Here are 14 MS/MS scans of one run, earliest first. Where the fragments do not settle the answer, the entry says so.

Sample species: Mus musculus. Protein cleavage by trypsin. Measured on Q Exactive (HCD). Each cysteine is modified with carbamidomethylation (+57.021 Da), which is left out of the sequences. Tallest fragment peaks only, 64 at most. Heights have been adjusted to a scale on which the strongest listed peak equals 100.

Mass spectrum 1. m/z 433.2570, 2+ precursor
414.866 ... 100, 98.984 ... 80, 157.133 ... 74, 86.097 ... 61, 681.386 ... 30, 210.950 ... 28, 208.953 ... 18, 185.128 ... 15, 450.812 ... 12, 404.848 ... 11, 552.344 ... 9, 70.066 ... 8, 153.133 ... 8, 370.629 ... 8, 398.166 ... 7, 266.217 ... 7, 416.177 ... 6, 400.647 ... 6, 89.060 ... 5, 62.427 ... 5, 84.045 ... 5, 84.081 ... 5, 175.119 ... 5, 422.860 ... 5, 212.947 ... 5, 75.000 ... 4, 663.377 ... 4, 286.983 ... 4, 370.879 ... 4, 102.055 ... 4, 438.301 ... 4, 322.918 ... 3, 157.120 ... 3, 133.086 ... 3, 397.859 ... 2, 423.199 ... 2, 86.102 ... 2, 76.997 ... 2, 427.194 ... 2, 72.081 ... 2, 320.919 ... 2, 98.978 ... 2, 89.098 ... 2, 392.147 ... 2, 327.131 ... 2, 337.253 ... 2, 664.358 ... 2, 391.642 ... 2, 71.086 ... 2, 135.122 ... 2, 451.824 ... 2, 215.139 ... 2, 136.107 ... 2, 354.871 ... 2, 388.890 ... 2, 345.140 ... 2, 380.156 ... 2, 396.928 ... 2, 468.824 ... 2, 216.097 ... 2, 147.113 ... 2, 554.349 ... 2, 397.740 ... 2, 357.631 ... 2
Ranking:
* ALENTAIK(+6) | 99%
Molecular formula: C31[13C]6H66N10O13; Calculated monoisotopic mass: 864.5012 Da; Precursor mass error: -2.0 ppm; Intensity explained: 39%; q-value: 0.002; Precursor neutral mass: 864.499 Da
Fragment annotation:
153.133 → y1
266.217 → y2
337.253 → y3
438.301 → y4
552.344 → y5
681.386 → y6
397.740 → y7++
185.128 → b2
135.122 → y1-H2O
136.107 → y1-NH3
663.377 → y6-H2O
664.358 → y6-NH3
157.133 → a2
327.131 → int ENT-H2O
345.140 → int ENT
416.177 → int ENTA
84.045 → imm E-H2O
86.097 → imm L/I
102.055 → imm E

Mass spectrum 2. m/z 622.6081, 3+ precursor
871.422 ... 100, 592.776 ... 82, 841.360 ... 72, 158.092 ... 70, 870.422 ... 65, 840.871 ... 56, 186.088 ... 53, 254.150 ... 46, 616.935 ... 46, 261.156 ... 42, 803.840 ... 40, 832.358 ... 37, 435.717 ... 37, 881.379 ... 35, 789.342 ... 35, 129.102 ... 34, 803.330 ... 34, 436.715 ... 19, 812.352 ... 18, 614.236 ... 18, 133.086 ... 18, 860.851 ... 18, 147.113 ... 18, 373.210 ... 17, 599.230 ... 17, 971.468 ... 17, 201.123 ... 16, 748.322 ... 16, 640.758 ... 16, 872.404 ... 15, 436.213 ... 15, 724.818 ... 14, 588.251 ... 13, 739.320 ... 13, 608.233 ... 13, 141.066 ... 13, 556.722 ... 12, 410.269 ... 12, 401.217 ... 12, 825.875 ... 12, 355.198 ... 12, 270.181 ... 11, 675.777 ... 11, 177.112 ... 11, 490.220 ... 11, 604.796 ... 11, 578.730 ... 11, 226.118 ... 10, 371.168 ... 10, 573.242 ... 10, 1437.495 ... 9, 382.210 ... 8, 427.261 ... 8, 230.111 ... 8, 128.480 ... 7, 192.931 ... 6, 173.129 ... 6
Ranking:
* NAGQVVSPQSAPACAENK with a calcium ion in place of two protons (+37.947 Da) (unlocalised) | 40%
Precursor neutral mass: 1864.802 Da
Fragment annotation:
147.113 → y1
261.156 → y2
748.322 → y14++
812.352 → y15++
840.871 → y16++
186.088 → b2
371.168 → b4
129.102 → y1-H2O
739.320 → y14-H2O++
803.840 → y15-NH3++
832.358 → y16-NH3++
158.092 → a2
616.935 → precursor-NH3+++

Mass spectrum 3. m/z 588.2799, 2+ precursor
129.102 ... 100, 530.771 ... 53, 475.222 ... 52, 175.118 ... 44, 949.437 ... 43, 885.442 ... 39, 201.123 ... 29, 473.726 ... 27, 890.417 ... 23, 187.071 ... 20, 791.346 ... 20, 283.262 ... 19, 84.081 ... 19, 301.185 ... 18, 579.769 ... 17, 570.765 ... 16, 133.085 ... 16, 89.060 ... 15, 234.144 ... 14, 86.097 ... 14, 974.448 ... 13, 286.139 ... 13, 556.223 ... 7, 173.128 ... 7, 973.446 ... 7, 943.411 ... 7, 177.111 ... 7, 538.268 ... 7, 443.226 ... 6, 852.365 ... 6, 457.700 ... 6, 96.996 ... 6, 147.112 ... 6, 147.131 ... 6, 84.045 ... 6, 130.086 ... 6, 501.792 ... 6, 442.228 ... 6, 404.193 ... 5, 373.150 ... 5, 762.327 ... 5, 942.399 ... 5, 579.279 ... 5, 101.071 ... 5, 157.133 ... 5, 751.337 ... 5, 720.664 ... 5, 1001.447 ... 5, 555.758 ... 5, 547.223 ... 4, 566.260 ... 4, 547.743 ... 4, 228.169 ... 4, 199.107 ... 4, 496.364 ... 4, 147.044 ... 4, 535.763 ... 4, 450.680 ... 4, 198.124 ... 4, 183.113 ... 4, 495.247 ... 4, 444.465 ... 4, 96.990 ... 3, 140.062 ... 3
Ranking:
* DAVVAYTAESK with a sodium ion in place of a proton (+21.982 Da); the site is not settled | 90%
Precursor neutral mass: 1174.545 Da
Fragment annotation:
147.112 → y1
234.144 → y2
791.346 → y7
890.417 → y8
495.247 → y9++
530.771 → y10++
187.071 → b2
286.139 → b3
129.102 → y1-H2O
130.086 → y1-NH3
579.279 → precursor-H2O++
579.769 → precursor-NH3++
84.081 → imm K-NH3

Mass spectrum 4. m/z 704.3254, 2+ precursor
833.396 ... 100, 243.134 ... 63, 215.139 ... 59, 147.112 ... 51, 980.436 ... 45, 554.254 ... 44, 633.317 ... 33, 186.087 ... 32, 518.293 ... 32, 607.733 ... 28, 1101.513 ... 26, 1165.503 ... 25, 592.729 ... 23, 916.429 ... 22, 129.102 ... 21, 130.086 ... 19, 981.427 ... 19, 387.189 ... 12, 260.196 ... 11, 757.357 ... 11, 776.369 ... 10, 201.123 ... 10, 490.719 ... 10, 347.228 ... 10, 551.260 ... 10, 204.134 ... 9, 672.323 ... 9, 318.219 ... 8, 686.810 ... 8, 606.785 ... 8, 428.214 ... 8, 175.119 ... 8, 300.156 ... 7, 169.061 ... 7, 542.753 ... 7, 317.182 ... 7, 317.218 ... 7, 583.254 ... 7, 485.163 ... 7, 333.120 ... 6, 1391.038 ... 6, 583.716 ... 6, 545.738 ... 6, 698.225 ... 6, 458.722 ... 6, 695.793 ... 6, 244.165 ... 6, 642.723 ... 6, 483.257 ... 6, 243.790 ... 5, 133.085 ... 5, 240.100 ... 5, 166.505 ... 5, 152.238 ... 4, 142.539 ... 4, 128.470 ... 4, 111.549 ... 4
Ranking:
* LEGQM(ox)GE(me)DGNSIK | 90%
Molecular formula: C56H94N16O24S; Calculated monoisotopic mass: 1406.6348 Da; Precursor mass error: +1.1 ppm; Intensity explained: 69%; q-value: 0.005; Precursor neutral mass: 1406.636 Da
Fragment annotation:
147.112 → y1
260.196 → y2
347.228 → y3
518.293 → y5
633.317 → y6
776.369 → y7
833.396 → y8
980.436 → y9
490.719 → y9++
1165.503 → y11
583.254 → y11++
243.134 → b2
300.156 → b3
428.214 → b4
129.102 → y1-H2O
130.086 → y1-NH3
916.429 → y9-CH4SO
458.722 → y9-CH4SO++
545.738 → y10-H2O++
1101.513 → y11-CH4SO
551.260 → y11-CH4SO++
215.139 → a2
672.323 → precursor-CH4SO++
186.087 → int GQ
201.123 → int SI
333.120 → int GQM(ox)

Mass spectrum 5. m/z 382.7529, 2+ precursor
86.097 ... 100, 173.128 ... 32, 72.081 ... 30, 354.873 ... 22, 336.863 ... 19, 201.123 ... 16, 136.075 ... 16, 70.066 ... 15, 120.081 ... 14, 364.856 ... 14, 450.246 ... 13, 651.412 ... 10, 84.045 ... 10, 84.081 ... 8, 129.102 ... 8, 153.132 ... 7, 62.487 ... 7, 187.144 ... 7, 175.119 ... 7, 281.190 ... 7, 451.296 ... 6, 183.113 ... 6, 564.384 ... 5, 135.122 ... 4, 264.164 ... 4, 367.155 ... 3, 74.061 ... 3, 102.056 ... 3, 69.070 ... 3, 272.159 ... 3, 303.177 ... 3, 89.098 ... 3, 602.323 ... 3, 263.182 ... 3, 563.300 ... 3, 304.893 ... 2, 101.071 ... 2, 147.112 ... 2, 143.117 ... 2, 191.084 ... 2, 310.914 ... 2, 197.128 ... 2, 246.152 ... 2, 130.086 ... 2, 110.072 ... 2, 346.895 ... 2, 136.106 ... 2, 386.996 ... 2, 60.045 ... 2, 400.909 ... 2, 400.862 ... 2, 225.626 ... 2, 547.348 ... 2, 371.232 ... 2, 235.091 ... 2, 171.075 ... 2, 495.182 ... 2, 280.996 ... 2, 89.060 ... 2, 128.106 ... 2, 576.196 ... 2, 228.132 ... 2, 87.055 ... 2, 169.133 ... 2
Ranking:
* ISLAVQK(+6) | 99%
Molecular formula: C28[13C]6H63N9O10; Calculated monoisotopic mass: 763.4899 Da; Precursor mass error: +1.7 ppm; Intensity explained: 53%; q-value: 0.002; Precursor neutral mass: 763.491 Da
Fragment annotation:
153.132 → y1
281.190 → y2
451.296 → y4
564.384 → y5
651.412 → y6
201.123 → b2
135.122 → y1-H2O
136.106 → y1-NH3
263.182 → y2-H2O
264.164 → y2-NH3
547.348 → y5-NH3
183.113 → b2-H2O
173.128 → a2
228.132 → int VQ
272.159 → int SLA
60.045 → imm S
72.081 → imm V
84.045 → imm Q-NH3
86.097 → imm L/I
101.071 → imm Q

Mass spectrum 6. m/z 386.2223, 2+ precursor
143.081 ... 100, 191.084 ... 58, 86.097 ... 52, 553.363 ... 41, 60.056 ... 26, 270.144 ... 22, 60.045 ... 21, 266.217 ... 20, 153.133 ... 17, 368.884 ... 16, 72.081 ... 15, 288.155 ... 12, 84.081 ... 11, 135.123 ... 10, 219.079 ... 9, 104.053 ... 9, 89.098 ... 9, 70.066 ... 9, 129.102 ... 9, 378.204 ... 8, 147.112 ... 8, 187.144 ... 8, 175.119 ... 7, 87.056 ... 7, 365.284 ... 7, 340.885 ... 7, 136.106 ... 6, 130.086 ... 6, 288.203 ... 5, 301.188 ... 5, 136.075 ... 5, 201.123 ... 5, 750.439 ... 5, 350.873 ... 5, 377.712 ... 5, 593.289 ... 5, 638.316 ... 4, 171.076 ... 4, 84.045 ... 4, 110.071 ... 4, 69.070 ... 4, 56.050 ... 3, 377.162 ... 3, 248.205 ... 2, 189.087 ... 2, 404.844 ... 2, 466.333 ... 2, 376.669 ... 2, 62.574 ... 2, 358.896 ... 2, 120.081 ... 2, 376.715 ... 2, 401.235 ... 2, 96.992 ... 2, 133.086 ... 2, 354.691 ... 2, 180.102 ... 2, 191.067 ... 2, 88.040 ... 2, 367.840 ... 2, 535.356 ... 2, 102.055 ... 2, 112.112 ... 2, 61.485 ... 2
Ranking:
* SMSTVIK(+6) | 50%
* SMSTVLK(+6) | 50%
I/L variants: identical fragment masses.
Precursor neutral mass: 770.430 Da
Fragment annotation for the leading candidate:
153.133 → y1
266.217 → y2
365.284 → y3
466.333 → y4
553.363 → y5
219.079 → b2
135.123 → y1-H2O
136.106 → y1-NH3
248.205 → y2-H2O
535.356 → y5-H2O
60.045 → a1
191.084 → a2
377.712 → precursor-NH3++
171.076 → int ST-H2O
189.087 → int ST
201.123 → int TV
270.144 → int STV-H2O
288.155 → int STV
72.081 → imm V
86.097 → imm L/I
104.053 → imm M

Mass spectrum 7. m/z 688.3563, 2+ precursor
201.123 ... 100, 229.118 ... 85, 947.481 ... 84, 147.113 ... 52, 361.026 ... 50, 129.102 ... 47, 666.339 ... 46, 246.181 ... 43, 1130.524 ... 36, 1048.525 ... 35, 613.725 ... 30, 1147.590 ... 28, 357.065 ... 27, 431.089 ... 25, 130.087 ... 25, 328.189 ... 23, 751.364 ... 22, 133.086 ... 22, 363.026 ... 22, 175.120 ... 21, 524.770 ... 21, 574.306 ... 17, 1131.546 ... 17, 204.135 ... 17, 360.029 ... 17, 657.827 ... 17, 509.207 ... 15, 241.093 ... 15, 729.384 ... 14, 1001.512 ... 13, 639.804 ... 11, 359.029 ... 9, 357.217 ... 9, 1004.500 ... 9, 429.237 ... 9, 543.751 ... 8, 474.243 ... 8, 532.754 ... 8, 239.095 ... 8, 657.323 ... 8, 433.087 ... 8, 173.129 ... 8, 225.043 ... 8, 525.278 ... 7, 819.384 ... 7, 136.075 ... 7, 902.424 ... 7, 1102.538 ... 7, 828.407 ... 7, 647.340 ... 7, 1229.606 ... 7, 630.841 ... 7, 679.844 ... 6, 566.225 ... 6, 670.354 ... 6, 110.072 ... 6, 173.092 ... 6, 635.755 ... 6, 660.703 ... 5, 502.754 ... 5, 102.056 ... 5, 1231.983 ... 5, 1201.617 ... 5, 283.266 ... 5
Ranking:
* DIVTPVPQEEVK with a sodium ion in place of a proton (+21.982 Da); the site is not settled | 90%
Precursor neutral mass: 1374.698 Da
Fragment annotation:
147.113 → y1
246.181 → y2
751.364 → y6
947.481 → y8
474.243 → y8++
1048.525 → y9
524.770 → y9++
1147.590 → y10
574.306 → y10++
630.841 → y11++
229.118 → b2
328.189 → b3
429.237 → b4
1130.524 → b10
1229.606 → b11
129.102 → y1-H2O
130.087 → y1-NH3
357.217 → y3-H2O
201.123 → a2
1102.538 → a10
679.844 → precursor-NH3++
102.056 → imm E

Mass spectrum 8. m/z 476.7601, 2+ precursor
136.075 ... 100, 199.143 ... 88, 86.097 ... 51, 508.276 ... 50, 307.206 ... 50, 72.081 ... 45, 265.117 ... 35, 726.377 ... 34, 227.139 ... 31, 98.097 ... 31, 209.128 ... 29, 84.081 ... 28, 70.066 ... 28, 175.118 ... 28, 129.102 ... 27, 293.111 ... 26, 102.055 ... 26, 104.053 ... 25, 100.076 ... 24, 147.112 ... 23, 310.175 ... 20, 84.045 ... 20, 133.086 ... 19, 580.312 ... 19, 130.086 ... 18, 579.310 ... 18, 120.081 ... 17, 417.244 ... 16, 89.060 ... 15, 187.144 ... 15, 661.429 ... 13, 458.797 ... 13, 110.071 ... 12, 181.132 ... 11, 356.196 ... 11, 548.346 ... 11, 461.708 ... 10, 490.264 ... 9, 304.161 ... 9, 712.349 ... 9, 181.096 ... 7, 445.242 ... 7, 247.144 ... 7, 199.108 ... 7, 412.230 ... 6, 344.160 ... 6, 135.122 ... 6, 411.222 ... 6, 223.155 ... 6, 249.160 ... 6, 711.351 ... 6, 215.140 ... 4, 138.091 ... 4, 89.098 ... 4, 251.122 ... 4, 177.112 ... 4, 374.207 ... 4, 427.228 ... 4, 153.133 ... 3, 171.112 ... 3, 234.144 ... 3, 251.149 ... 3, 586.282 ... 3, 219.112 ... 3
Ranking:
* (+26)-VTFAPTYK | 85%
Calculated monoisotopic mass: 951.5066 Da; Precursor mass error: -1.0 ppm; Intensity explained: 58%; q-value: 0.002; Precursor neutral mass: 951.506 Da
Fragment annotation:
147.112 → y1
310.175 → y2
411.222 → y3
508.276 → y4
579.310 → y5
726.377 → y6
227.139 → b2
374.207 → b3
445.242 → b4
129.102 → y1-H2O
130.086 → y1-NH3
490.264 → y4-H2O
209.128 → b2-H2O
356.196 → b3-H2O
427.228 → b4-H2O
98.097 → a1
199.143 → a2
171.112 → int PT-CO
181.096 → int PT-H2O
199.108 → int PT
219.112 → int FA
265.117 → int TY
70.066 → imm P
72.081 → imm V
84.081 → imm K-NH3
120.081 → imm F
136.075 → imm Y

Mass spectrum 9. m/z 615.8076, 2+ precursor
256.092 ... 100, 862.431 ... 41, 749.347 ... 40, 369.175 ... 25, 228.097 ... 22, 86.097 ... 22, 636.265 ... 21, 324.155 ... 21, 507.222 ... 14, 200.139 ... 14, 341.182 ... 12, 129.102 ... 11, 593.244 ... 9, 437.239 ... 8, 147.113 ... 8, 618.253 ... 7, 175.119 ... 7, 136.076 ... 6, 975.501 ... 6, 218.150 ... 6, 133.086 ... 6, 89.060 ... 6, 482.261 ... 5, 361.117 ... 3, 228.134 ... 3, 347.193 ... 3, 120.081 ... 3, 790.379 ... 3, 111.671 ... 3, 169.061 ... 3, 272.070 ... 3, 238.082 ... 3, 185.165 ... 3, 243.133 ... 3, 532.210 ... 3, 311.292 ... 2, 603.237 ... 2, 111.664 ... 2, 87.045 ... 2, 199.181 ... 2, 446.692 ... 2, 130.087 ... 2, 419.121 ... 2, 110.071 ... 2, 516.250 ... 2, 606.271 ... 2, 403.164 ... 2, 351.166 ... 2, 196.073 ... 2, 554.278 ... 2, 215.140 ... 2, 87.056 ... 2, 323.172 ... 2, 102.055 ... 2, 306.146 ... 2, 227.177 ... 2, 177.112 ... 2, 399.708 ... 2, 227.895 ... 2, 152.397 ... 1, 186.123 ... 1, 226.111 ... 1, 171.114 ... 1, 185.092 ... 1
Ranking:
* (+26)-DNILIECEAK | 85%
Calculated monoisotopic mass: 1229.5962 Da; Precursor mass error: +3.6 ppm; Intensity explained: 76%; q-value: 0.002; Precursor neutral mass: 1229.601 Da
Fragment annotation:
147.113 → y1
218.150 → y2
347.193 → y3
507.222 → y4
636.265 → y5
749.347 → y6
862.431 → y7
256.092 → b2
369.175 → b3
482.261 → b4
129.102 → y1-H2O
130.087 → y1-NH3
200.139 → y2-H2O
618.253 → y5-H2O
238.082 → b2-H2O
351.166 → b3-H2O
228.097 → a2
341.182 → a3
199.181 → int IL-CO
215.140 → int IE-CO
227.177 → int IL
228.134 → int NI
243.133 → int IE
361.117 → int CEA
403.164 → int IEC
419.121 → int ECE
516.250 → int LIEC
532.210 → int IECE
86.097 → imm L/I
87.056 → imm N
102.055 → imm E

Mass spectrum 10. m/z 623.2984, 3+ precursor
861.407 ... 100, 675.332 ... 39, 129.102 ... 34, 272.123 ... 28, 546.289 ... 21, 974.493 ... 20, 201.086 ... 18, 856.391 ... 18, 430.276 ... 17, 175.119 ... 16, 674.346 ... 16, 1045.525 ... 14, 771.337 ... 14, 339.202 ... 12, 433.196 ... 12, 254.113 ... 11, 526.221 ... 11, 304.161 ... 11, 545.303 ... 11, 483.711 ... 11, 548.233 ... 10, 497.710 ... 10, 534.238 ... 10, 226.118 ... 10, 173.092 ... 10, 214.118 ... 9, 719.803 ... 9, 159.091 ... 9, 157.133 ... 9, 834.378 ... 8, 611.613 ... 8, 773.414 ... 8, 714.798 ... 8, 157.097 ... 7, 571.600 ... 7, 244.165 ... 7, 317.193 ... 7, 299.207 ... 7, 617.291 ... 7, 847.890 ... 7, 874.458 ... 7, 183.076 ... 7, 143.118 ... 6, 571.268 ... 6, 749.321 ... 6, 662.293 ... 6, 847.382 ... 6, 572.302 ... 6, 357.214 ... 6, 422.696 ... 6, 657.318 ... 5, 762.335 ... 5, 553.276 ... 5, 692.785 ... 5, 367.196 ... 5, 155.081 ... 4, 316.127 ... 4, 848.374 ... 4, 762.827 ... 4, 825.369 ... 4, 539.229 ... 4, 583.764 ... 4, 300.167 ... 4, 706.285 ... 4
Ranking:
* GVGIISEGNETVEDIAAR with a potassium ion in place of a proton (+37.956 Da) (unlocalised) | 90%
Precursor neutral mass: 1866.873 Da
Fragment annotation:
175.119 → y1
317.193 → y3
430.276 → y4
545.303 → y5
674.346 → y6
773.414 → y7
874.458 → y8
714.798 → y13++
771.337 → y14++
856.391 → y16++
571.268 → y16+++
157.097 → b2
214.118 → b3
300.167 → y3-NH3
657.318 → y6-NH3
706.285 → y13-NH3++
762.335 → y14-H2O++
762.827 → y14-NH3++
847.890 → y16-NH3++
129.102 → a2
617.291 → precursor-H2O+++
571.600 → y16+++ M+1

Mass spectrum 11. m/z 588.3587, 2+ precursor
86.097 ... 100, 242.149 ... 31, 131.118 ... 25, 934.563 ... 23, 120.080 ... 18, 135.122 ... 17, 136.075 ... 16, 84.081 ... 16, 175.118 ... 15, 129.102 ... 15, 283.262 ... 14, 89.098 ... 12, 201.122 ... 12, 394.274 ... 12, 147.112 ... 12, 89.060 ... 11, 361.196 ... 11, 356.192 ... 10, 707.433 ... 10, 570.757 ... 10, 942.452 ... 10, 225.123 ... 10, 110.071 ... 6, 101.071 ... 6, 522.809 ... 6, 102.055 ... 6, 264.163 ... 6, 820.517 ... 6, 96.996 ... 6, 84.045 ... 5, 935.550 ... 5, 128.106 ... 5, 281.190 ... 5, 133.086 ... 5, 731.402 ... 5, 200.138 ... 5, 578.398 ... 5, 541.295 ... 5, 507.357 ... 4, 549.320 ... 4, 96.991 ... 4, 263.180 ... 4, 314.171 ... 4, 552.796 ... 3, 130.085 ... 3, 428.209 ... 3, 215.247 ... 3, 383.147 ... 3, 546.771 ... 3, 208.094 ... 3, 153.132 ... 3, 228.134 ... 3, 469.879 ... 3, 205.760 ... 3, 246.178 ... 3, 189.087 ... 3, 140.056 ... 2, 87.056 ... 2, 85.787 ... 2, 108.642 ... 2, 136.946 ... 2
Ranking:
* IQNLEALLQK(+6) | 99%
Molecular formula: C46[13C]6H92N14O16; Calculated monoisotopic mass: 1174.7017 Da; Precursor mass error: +1.0 ppm; Intensity explained: 50%; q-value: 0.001; Precursor neutral mass: 1174.703 Da
Fragment annotation:
153.132 → y1
281.190 → y2
394.274 → y3
507.357 → y4
578.398 → y5
707.433 → y6
820.517 → y7
934.563 → y8
242.149 → b2
356.192 → b3
135.122 → y1-H2O
263.180 → y2-H2O
264.163 → y2-NH3
522.809 → y9-H2O++
225.123 → b2-NH3
200.138 → int NL-CO
228.134 → int NL
314.171 → int LEA
428.209 → int NLEA
84.045 → imm E-H2O
86.097 → imm L/I
87.056 → imm N
101.071 → imm Q
102.055 → imm E

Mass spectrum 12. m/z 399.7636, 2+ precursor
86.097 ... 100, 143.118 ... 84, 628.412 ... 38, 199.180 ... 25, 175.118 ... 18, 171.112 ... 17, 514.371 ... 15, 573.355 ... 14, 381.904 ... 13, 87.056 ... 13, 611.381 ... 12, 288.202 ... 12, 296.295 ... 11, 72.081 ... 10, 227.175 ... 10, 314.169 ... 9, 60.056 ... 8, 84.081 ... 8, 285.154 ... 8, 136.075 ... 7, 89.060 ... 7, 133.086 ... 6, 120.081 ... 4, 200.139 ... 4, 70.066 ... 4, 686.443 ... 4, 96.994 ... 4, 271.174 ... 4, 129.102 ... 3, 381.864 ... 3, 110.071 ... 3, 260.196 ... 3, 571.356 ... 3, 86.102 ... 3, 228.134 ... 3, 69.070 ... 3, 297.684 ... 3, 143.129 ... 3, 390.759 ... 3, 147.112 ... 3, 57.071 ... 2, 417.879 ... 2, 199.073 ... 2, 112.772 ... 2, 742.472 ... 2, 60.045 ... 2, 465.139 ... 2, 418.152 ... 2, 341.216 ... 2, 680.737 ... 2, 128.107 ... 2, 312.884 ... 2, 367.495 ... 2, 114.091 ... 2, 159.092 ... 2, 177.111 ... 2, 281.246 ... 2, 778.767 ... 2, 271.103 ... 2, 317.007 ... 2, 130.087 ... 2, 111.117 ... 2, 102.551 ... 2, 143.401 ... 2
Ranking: none found
Precursor neutral mass: 797.513 Da

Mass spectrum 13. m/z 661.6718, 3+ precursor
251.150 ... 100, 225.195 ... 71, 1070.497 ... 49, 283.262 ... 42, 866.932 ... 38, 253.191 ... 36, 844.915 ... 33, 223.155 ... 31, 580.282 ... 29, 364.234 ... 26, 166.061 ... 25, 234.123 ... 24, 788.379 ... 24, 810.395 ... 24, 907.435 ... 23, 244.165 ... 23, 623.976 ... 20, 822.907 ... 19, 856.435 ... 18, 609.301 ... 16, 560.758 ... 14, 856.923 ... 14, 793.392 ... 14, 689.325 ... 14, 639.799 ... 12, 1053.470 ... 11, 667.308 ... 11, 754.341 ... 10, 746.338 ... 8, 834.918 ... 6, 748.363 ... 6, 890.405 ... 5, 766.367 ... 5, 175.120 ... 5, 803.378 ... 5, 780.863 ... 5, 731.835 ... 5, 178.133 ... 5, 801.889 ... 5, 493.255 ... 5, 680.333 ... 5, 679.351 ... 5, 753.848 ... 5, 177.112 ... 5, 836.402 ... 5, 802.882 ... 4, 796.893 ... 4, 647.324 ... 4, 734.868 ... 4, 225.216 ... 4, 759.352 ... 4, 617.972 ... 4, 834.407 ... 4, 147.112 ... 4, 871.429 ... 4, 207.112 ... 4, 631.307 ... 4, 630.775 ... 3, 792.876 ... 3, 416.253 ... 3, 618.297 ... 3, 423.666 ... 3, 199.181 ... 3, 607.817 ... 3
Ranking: no confident match
Precursor neutral mass: 1981.994 Da

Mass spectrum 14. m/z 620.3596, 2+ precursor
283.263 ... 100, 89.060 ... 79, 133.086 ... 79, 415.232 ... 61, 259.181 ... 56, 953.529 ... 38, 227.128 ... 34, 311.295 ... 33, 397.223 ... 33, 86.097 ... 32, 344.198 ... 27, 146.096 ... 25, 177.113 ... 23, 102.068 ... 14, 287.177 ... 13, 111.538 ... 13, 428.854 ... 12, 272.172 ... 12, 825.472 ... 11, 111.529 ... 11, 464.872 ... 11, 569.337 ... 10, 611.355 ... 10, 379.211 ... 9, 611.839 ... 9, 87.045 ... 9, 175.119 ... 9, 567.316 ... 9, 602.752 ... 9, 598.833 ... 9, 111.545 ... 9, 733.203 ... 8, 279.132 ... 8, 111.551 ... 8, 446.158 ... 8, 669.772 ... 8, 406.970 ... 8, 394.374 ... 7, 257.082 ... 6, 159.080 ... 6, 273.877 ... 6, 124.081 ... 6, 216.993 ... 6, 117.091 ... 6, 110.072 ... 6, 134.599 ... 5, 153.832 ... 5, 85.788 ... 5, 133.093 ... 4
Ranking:
* (+26)-LFGALTPLEPR | 85%
Calculated monoisotopic mass: 1238.7023 Da; Precursor mass error: +1.9 ppm; Intensity explained: 34%; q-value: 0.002; Precursor neutral mass: 1238.705 Da
Fragment annotation:
175.119 → y1
272.172 → y2
611.355 → y5
825.472 → y7
953.529 → y9
287.177 → b2
344.198 → b3
415.232 → b4
397.223 → b4-H2O
259.181 → a2
611.839 → precursor-NH3++
86.097 → imm L/I